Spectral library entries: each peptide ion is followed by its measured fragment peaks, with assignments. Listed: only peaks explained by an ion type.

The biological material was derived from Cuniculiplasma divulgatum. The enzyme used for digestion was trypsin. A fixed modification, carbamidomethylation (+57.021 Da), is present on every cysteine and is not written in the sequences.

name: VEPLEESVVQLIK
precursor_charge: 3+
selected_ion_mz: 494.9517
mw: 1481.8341
201.122 [101] a2
229.116 [521] b2
260.194 [103] y2
326.169 [105] b3
340.185 [232] int(EPL)
373.277 [151] y3
469.230 [215] int(EPLE)
501.338 [320] y4
556.258 [75] int(PLEES)
568.296 [109] b5
600.409 [335] y5
618.864 [148] y11-H2O(2+)
619.363 [157] y11-NH3(2+)
655.330 [69] int(PLEESV)
697.342 [74] b6
699.477 [163] y6
786.512 [723] y7
865.445 [82] b8-H2O
915.557 [999] y8
1157.683 [678] y10
1223.649 [76] b11
1336.749 [295] b12
Assignment confidence: confident